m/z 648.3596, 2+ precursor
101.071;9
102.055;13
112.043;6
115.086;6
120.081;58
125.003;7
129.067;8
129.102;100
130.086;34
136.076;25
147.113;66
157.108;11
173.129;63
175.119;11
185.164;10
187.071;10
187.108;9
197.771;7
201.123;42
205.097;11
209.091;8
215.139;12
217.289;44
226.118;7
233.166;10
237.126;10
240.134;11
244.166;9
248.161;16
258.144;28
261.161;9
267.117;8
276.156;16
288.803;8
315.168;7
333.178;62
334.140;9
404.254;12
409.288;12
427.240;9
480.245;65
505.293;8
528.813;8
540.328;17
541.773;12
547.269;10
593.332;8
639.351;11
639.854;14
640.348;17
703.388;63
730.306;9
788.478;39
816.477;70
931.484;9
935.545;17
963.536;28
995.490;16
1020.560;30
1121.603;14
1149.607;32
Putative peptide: RQAALYIFGEK 0.99
Molecular formula: C60H94N16O16 | Precursor mass error: +1.0 ppm | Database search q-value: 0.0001 | Protein: Myotubularin-related protein 13 (Sbf2, E9PXF8) | Residues: 1335-1345 | Taxon: Mus musculus | Measured neutral mass: 1294.705 Da | Order taken from the database: R1-A4
Fragment matches:
129.102	y1-H2O
816.477	b7
147.113	y1
480.245	y4
703.388	b6
333.178	y3
120.081	immonium F
788.478	a7
130.086	y1-NH3
1149.607	b10
1020.560	b9
963.536	b8
258.144	y2-H2O
136.076	immonium Y
540.328	b5
935.545	a8
276.156	y2
1121.603	y10-H2O
639.854	precursor-NH3++
102.055	immonium E
639.351	precursor-H2O++
205.097	int. FG
187.071	int. GE
233.166	int. IF-CO
334.140	int. FGE
427.240	b4
101.071	immonium Q
261.161	int. IF
593.332	y5
315.168	y3-H2O

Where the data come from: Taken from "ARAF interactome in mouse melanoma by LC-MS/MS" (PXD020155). The sample was obtained from Mus musculus. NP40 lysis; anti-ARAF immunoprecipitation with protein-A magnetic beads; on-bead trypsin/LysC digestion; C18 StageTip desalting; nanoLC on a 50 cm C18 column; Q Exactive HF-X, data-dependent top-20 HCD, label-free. Conditions of this sample: strain: NRAS-mutated mouse melanoma cells; material: cultured melanoma cells; medium: HAM F-12 with 10% fetal bovine serum; extract: anti-ARAF immunoprecipitation, on-bead tryptic digest. Cleaved with trypsin. Spectra were recorded on Q Exactive HF-X using HCD fragmentation.